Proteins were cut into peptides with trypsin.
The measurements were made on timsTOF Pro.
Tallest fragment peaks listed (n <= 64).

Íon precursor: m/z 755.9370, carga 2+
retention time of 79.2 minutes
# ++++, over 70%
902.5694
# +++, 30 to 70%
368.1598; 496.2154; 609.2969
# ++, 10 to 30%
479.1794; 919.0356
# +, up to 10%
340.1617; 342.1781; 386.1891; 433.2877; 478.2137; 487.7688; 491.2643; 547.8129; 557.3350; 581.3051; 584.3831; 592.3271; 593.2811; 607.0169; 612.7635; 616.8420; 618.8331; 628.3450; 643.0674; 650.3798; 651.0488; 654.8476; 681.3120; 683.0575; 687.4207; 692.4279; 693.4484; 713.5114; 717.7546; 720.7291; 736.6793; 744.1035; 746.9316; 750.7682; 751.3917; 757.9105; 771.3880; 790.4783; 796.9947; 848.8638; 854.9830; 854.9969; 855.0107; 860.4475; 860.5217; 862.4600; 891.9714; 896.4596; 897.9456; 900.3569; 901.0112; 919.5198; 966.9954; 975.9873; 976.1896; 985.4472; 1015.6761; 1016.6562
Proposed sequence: not identified